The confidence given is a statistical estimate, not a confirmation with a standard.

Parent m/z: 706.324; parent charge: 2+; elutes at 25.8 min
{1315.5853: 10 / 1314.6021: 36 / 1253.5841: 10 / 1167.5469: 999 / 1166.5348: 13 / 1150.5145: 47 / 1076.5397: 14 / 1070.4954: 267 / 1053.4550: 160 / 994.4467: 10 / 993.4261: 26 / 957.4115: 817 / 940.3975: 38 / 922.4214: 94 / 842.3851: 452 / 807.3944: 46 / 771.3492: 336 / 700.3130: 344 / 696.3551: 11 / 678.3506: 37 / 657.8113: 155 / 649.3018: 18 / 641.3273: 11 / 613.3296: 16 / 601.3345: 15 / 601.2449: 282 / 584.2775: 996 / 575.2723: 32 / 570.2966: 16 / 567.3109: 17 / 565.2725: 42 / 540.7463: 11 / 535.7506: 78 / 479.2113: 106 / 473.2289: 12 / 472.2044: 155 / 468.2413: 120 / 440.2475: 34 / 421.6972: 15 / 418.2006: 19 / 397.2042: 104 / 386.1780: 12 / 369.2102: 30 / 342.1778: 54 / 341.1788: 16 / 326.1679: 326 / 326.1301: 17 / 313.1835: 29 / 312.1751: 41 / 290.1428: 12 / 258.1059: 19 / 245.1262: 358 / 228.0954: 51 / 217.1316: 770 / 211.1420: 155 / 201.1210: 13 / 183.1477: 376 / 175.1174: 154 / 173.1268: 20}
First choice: PYPPDAAVEC(+57.02)HR
Confidence: 0.90
Mods: carbamidomethylation on C10 | Molecular formula: C61H90N18O19S | Intensity explained: 33% | Cleavages seen: 8 of 11 | Stretches of unproven order: P1-P4
Fragment ions:
* 957.4115 = y8
* 842.3851 = y7
* 700.3130 = y5
* 771.3492 = y6
* 601.2449 = y4
* 472.2044 = y3
* 175.1174 = y1
* 479.2113 = y8²⁺
* 922.4214 = b9-H2O
* 312.1751 = y2
* 258.1059 = internal DAA
* 421.6972 = y7²⁺
* 386.1780 = y6²⁺

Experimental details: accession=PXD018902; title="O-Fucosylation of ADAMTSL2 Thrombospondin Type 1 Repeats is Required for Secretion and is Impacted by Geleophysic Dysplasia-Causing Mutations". The sample was obtained from Mus musculus. Sample conditions: strain: HEK293T (expression host); material: purified recombinant ADAMTSL2-Myc-6xHis protein. Enzyme: trypsin. Spectra were acquired by HCD fragmentation; the instrument was Q Exactive.